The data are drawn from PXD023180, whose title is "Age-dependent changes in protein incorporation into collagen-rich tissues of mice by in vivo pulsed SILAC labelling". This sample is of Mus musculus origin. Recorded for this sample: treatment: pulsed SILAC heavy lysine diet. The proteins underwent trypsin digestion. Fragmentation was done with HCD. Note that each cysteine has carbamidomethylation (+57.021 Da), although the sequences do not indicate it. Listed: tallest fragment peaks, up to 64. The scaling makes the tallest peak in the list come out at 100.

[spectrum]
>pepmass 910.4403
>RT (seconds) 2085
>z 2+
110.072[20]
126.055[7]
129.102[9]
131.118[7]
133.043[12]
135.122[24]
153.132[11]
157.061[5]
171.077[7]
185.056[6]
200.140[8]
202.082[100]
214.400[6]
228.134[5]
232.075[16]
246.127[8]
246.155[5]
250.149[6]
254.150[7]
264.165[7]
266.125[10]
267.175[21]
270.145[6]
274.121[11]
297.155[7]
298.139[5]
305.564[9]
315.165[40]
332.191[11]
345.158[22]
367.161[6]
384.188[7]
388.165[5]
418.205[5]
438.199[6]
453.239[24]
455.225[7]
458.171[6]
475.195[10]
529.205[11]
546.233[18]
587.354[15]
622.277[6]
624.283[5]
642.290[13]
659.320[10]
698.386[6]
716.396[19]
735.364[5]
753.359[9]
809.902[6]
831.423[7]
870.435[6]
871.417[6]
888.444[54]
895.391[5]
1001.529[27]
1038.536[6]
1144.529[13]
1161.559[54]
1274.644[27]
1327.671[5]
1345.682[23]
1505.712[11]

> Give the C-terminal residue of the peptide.
Lysine (K)

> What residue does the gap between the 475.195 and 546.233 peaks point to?
The peaks are 71.038 apart, matching alanine (A) with residue mass 71.037.

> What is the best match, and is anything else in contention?
SNLCALCIGDEK(+6)GENK(+6)
ID confidence: 0.99

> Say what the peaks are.
202.082: b2
1161.559: y10
888.444: y8
315.165: b3
1001.529: y9
1274.644: y11
453.239: y4
135.122: y1-H2O
1345.682: y12
345.158: LCA internal
267.175: y2
716.396: y6
546.233: b5
232.075: CA internal
587.354: y5
642.290: b6-NH3
1144.529: y10-NH3
133.043: imm C(cam)
153.132: y1
274.121: LC internal
529.205: b5-NH3
1505.712: y13
659.320: b6
475.195: b4
753.359: y13(2+)
246.127: LC-CO internal
200.140: NL-CO internal
264.165: EK(+6) internal
297.155: b3-H2O
831.423: y7
458.171: b4-NH3
250.149: y2-NH3
185.056: b2-NH3
871.417: y8-NH3
809.902: y14(2+)
870.435: y8-H2O
698.386: y6-H2O
388.165: NLC internal
246.155: EK(+6)-H2O internal
228.134: NL internal
298.139: b3-NH3
1327.671: y12-H2O